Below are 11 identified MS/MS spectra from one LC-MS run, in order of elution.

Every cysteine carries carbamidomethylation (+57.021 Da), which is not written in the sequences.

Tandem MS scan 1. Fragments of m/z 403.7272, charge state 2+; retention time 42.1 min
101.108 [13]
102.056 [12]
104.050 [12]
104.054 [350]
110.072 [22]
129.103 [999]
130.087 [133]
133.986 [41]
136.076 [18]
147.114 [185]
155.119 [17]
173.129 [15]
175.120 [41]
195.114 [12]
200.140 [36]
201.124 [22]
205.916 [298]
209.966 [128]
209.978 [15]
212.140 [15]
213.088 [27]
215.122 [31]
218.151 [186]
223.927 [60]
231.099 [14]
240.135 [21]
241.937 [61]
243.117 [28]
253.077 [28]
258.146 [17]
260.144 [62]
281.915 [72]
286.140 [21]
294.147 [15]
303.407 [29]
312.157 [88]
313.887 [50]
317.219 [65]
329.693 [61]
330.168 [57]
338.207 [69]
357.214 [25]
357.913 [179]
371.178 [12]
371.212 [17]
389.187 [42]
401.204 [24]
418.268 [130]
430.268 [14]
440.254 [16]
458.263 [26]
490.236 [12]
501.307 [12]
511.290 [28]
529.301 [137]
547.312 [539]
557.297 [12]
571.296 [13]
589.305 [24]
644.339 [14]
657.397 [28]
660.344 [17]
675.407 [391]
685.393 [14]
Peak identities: 147.114 y1 +K, 218.151 y2 +A, 317.219 y3 +V, 418.268 y4 +T, 547.312 y5 +E, 675.407 y6 +K, 338.207 y6^2+, 260.144 b2 +MK, 389.187 b3 +E, 490.236 b4 +T, 589.305 b5 +V, 660.344 b6 +A, 129.103 y1-H2O, 130.087 y1-NH3, 200.140 y2-H2O, 201.124 y2-NH3, 529.301 y5-H2O, 657.397 y6-H2O, 329.693 y6-NH3^2+, 243.117 b2-NH3, 371.178 b3-H2O, 571.296 b5-H2O, 213.088 int(ET-H2O), 231.099 int(ET), 240.135 int(KE-H2O), 258.146 int(KE), 312.157 int(ETV-H2O), 330.168 int(ETV), 401.204 int(ETVA), 458.263 int(KETV), 101.108 K immonium, 102.056 E immonium, 104.054 M immonium
Peptide call: MKETVAK
Chance of being right: 0.99

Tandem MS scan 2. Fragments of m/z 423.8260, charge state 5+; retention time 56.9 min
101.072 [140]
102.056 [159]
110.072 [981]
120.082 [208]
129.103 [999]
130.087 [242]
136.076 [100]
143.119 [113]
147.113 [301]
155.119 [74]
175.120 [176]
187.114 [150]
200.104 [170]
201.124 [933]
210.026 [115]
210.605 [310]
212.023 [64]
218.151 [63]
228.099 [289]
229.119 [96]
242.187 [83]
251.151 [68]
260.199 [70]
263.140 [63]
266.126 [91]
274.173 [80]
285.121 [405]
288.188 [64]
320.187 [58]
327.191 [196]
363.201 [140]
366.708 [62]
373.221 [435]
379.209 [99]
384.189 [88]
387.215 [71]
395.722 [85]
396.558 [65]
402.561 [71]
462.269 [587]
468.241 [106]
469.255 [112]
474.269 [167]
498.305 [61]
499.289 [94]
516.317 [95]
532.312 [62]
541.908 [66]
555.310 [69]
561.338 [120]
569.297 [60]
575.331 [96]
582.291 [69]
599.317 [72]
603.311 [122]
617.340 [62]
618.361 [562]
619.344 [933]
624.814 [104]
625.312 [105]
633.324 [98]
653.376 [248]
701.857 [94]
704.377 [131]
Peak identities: 147.113 y1 +K, 260.199 y2 +I, 516.317 y4 +QQ, 653.376 y5 +H, 327.191 y5^2+, 395.722 y6^2+ +H, 469.255 y7^2+ +F, 569.297 y9^2+ +AE, 633.324 y10^2+ +Q, 701.857 y11^2+ +H, 468.241 y11^3+, 242.187 b2 +LK, 599.317 b5 +NDQ, 129.103 y1-H2O, 130.087 y1-NH3, 498.305 y4-H2O, 499.289 y4-NH3, 624.814 y10-NH3^2+, 582.291 b5-NH3, 379.209 int(QIH), 101.072 Q immonium, 102.056 E immonium, 110.072 H immonium, 120.082 F immonium, 625.312 y10-NH3^2+ isotope
Peptide call: LKNDQIHQAEFHHQQIK isolated at M+1
Chance of being right: 0.99

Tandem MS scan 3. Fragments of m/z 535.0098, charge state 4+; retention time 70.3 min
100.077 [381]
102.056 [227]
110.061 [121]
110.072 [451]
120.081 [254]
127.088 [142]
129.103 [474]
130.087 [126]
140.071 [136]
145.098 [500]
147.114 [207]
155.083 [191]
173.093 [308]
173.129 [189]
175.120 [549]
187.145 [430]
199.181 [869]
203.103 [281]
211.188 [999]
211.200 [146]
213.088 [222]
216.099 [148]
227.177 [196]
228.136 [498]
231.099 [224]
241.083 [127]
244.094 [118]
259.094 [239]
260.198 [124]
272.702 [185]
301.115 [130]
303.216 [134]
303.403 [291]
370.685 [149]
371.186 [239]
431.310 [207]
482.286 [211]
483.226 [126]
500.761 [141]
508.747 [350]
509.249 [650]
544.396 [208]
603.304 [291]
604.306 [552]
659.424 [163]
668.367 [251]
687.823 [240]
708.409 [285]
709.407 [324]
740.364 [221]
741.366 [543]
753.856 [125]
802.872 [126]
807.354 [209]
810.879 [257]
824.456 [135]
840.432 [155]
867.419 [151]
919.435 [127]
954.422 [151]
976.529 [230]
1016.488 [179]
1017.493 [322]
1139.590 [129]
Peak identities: 175.120 y1 +R, 303.216 y2 +K, 431.310 y3 +K, 544.396 y4 +I, 272.702 y4^2+, 659.424 y5 +D, 976.529 y8 +GME, 1139.590 y9 +Y, 753.856 y12^2+ +DDH, 810.879 y13^2+ +N, 867.419 y14^2+ +L, 173.093 b2 +AT, 155.083 b2-H2O, 145.098 a2, 102.056 E immonium, 110.072 H immonium
Peptide call: ATETLNDDHYGMEDIKKR isolated at M+1
Chance of being right: 0.99

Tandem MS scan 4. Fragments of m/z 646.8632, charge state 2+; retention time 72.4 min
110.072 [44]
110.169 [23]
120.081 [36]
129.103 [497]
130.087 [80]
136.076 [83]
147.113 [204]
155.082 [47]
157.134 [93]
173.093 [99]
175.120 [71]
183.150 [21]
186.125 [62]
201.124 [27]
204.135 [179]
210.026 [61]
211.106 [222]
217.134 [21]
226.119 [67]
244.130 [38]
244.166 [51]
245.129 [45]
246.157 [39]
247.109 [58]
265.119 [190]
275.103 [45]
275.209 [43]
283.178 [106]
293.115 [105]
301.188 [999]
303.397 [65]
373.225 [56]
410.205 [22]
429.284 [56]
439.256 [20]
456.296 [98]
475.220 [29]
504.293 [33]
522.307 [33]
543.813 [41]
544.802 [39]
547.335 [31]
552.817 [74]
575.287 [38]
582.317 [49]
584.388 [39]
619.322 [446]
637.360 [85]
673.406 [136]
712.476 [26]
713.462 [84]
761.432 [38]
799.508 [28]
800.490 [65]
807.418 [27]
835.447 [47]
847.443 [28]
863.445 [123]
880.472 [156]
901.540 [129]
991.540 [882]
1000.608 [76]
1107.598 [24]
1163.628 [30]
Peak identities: 147.113 y1 +K, 204.135 y2 +G, 301.188 y3 +P, 429.284 y4 +K, 673.406 y6 +PF, 1107.598 y9 +YRD, 504.293 b4, 619.322 b5 +D, 863.445 b7 +PF, 991.540 b8 +K, 544.802 b9^2+ +P, 129.103 y1-H2O, 130.087 y1-NH3, 186.125 y2-H2O, 283.178 y3-H2O, 157.134 a2, 835.447 a7, 637.360 prec-H2O^2+, 155.082 int(PG), 217.134 int(PF-CO), 245.129 int(PF), 373.225 int(PFK), 120.081 F immonium, 136.076 Y immonium
Peptide call: AIYRDPFKPGK isolated at M+1
Chance of being right: 0.99

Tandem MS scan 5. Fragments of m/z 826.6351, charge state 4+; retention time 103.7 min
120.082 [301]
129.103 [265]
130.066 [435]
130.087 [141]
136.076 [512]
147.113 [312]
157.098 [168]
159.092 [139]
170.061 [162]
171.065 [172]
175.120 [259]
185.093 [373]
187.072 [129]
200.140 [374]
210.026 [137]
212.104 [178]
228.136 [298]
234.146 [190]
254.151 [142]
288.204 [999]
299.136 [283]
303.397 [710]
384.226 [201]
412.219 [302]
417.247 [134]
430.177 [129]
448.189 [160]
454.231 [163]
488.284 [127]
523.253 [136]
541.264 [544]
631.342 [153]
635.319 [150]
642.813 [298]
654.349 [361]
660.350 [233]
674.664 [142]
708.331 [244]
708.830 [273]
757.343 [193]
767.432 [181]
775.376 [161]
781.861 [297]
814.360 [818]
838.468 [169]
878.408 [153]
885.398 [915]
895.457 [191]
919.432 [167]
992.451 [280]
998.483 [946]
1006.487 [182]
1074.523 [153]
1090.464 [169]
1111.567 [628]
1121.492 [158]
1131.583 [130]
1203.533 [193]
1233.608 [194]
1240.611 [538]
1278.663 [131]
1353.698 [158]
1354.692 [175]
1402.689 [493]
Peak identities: 147.113 y1 +K, 488.284 y4 +NNI, 635.319 y5 +M[+15.9949], 878.408 y7 +NE, 992.451 y8 +N, 1121.492 y9 +E, 814.360 y14^2+, 642.813 b11^2+, 708.331 b12^2+ +M, 781.861 b13^2+ +F, 129.103 y1-H2O, 130.087 y1-NH3, 120.082 F immonium, 136.076 Y immonium, 708.830 b12^2+ isotope
Peptide call: YRGHLDNISNNMFIGATNYENNEM[+15.9949]NNIK isolated at M+1
Chance of being right: 0.90

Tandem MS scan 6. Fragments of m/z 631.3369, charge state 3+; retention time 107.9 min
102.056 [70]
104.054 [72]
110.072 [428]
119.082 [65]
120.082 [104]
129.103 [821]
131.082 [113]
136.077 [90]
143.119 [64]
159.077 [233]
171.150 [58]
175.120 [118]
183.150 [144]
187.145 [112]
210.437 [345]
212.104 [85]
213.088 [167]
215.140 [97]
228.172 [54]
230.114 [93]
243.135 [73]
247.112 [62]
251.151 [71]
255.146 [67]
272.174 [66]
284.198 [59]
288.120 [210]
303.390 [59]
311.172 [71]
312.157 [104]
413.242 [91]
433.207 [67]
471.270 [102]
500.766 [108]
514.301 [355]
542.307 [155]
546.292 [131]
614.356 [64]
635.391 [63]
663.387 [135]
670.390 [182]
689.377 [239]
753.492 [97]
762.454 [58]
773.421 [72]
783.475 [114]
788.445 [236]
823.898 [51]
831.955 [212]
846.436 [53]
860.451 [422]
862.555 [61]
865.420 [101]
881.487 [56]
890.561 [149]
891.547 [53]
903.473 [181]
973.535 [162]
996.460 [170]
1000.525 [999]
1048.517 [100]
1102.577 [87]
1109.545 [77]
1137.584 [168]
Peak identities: 514.301 y5, 670.390 y7 +GV, 783.475 y8 +I, 831.955 y16^2+, 230.114 b2 +TQ, 865.420 b8, 996.460 b9 +M, 1109.545 b10 +I, 129.103 y1-H2O, 212.104 b2-H2O, 213.088 b2-NH3, 284.198 int(IIG), 311.172 int(VPN), 102.056 E immonium, 104.054 M immonium, 110.072 H immonium
Peptide call: TQAAEHNLMIIGVPNVGK
Chance of being right: 0.85
Other candidates: none of these (prob. 0.15)

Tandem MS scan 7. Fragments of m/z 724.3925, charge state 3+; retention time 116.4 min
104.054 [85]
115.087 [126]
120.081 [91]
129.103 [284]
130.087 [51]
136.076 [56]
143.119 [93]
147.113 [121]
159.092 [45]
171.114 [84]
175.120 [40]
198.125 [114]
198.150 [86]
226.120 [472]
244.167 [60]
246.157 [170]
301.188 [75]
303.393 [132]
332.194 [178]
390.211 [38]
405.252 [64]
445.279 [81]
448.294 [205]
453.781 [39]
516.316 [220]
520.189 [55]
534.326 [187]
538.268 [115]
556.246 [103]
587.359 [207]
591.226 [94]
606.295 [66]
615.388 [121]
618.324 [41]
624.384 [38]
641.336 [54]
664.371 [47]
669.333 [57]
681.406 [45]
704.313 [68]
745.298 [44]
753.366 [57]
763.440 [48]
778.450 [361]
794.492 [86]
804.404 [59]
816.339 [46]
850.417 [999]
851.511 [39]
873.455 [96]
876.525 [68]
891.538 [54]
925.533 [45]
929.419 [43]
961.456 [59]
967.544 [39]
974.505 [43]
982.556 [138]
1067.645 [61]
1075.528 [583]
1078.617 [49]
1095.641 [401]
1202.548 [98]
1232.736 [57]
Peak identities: 147.113 y1 +K, 606.295 y5, 753.366 y6 +F, 850.417 y7 +P, 1075.528 y9 +PQ, 538.268 y9^2+, 624.384 b6, 681.406 b7 +G, 794.492 b8 +L, 925.533 b9 +M, 982.556 b10 +G, 1095.641 b11 +I, 129.103 y1-H2O, 130.087 y1-NH3, 961.456 y8-NH3, 1078.617 b11-NH3, 1067.645 a11, 143.119 int(GL-CO), 171.114 int(GL), 198.125 int(PQ-CO), 226.120 int(PQ), 520.189 int(PFCD), 591.226 int(PFCDA), 704.313 int(PFCDAI), 745.298 int(PQPFCD), 104.054 M immonium, 120.081 F immonium
Peptide call: KGPNKVGLMGIPQPFCDAIK isolated at M+1
Chance of being right: 0.99

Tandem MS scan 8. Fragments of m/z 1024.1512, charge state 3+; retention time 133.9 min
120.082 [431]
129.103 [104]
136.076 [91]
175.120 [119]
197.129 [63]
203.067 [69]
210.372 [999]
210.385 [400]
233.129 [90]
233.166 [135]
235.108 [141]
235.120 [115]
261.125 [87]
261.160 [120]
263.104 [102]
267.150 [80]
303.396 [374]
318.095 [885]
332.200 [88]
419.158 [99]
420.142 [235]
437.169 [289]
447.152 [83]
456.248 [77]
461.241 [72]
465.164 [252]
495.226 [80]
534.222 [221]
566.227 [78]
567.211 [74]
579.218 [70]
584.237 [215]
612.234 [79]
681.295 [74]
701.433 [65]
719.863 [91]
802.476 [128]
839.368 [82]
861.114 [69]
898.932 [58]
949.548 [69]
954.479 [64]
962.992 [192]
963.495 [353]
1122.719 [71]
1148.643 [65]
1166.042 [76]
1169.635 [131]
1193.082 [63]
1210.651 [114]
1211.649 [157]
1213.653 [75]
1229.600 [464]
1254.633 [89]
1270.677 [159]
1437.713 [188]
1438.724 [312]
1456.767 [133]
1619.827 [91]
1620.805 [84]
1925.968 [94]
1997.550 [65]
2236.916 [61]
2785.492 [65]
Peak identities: 701.433 y6, 802.476 y7 +T, 949.548 y8 +F, 1169.635 y10 +GY, 1270.677 y11 +T, 1456.767 y12 +W, 1619.827 y13 +Y, 962.992 y16^2+ +PHA, 1229.600 y21^2+, 203.067 b2 +SD, 318.095 b3 +D, 465.164 b4 +F, 612.234 b5 +F, 129.103 y1-H2O, 954.479 y16-NH3^2+, 447.152 b4-H2O, 437.169 a4, 584.237 a5, 534.222 int(PYASD), 120.082 F immonium, 136.076 Y immonium, 963.495 y16^2+ isotope
Peptide call: SDDFFPYASDPHAYWTGYFTSRPTLK isolated at M+1
Chance of being right: 0.90

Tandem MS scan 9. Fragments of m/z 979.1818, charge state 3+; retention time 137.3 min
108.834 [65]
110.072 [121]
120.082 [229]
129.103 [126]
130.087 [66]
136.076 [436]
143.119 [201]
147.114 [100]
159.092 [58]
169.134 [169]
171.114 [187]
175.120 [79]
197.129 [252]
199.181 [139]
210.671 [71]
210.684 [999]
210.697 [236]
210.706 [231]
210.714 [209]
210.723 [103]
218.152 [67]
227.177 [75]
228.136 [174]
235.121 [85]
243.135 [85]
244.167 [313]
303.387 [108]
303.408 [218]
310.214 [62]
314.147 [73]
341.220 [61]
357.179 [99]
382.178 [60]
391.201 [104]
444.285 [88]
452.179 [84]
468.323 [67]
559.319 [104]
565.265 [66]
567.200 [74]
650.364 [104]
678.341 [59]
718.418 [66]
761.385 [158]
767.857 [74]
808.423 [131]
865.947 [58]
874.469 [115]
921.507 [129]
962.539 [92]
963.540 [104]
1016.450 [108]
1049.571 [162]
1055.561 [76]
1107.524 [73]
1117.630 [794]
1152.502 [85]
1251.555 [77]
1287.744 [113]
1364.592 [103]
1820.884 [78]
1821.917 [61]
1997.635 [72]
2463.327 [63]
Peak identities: 147.114 y1 +K, 244.167 y2 +P, 808.423 y7, 921.507 y8 +L, 1117.630 y10 +PV, 559.319 y10^2+, 1287.744 y12 +GI, 171.114 b2 +VA, 1016.450 b9, 1364.592 b12 +YAN, 767.857 b14^2+ +LG, 129.103 y1-H2O, 130.087 y1-NH3, 143.119 a2, 228.136 int(GIG), 310.214 int(IPV), 341.220 int(LGIG), 391.201 int(NYI), 452.179 int(SSNY), 110.072 H immonium, 120.082 F immonium, 136.076 Y immonium
Peptide call: VALEFHDGM[+15.9949]YANLGIGIPVLSSNYIPK isolated at M+1
Chance of being right: 0.90

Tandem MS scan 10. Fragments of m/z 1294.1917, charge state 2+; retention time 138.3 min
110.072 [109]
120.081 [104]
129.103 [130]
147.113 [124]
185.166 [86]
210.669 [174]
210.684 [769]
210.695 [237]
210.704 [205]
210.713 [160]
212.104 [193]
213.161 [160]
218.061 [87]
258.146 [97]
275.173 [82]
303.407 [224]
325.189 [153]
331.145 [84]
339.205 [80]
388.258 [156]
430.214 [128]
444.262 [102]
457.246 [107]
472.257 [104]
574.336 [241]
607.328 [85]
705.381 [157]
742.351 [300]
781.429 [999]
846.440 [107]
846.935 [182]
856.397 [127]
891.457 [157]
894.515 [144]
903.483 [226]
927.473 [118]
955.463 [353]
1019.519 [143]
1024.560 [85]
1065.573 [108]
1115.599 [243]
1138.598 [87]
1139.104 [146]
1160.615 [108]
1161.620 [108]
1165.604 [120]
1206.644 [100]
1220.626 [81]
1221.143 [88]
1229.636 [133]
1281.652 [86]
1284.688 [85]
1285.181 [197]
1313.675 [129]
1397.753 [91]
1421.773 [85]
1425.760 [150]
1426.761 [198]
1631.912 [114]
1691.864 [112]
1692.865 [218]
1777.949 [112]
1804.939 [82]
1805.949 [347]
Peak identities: 147.113 y1 +K, 457.246 y3 +FY, 781.429 y6 +PNL, 894.515 y7 +I, 1160.615 y9 +HE, 742.351 b8, 856.397 b9 +N, 955.463 b10 +V, 1165.604 b12 +PI, 1425.760 b14 +FL, 1691.864 b16 +HE, 846.440 b16^2+, 1804.939 b17 +I, 1138.598 b21^2+, 129.103 y1-H2O, 927.473 a10, 1397.753 a14, 325.189 int(IPN), 472.257 int(PNLF), 110.072 H immonium, 120.081 F immonium, 846.935 b16^2+ isotope, 1139.104 b21^2+ isotope, 1161.620 y9 isotope, 1426.761 b14 isotope, 1692.865 b16 isotope, 1805.949 b17 isotope
Peptide call: AVADGRGDNVPIFLHEIPNLFYK isolated at M+2
Chance of being right: 0.90

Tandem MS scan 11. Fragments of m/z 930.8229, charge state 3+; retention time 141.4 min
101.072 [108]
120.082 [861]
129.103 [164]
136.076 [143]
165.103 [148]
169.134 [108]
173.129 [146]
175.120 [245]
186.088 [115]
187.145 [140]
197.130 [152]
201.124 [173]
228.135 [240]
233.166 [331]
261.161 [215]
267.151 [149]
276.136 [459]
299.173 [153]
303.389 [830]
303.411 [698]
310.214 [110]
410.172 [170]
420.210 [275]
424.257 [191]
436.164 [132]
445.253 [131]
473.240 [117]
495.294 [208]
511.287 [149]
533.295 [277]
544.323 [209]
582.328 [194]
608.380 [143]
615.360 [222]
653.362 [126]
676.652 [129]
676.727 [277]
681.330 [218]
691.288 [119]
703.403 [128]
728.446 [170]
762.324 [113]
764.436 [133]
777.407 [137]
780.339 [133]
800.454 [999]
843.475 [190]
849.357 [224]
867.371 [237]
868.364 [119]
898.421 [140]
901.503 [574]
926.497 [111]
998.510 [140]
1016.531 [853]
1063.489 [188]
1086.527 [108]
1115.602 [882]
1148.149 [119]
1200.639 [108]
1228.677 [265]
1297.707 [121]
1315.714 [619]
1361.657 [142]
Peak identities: 420.210 y4, 533.295 y5 +L, 267.151 y5^2+, 703.403 y7 +GI, 800.454 y8 +P, 901.503 y9 +T, 1016.531 y10 +D, 1115.602 y11 +V, 1228.677 y12 +I, 1315.714 y13 +S, 276.136 b2 +FQ, 436.164 b3 +C, 780.339 b7, 867.371 b8 +S, 1063.489 b10 +PV, 1361.657 b13 +LNA, 129.103 y1-H2O, 998.510 y10-H2O, 1297.707 y13-H2O, 691.288 b6-H2O, 762.324 b7-H2O, 849.357 b8-H2O, 169.134 int(PV-CO), 173.129 int(IS-CO), 186.088 int(NA), 197.130 int(PV), 201.124 int(IS), 228.135 int(LN), 299.173 int(LNA), 310.214 int(PVL), 424.257 int(PVLN), 495.294 int(PVLNA), 608.380 int(PVLNAI), 101.072 Q immonium, 120.082 F immonium
Peptide call: FQCSSVASPVLNAISIVDTPGILSGEK isolated at M+1
Chance of being right: 0.99

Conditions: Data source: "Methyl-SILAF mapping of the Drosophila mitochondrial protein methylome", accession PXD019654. Species: Drosophila melanogaster. The proteins underwent trypsin digestion. MS2 fragmentation method: HCD.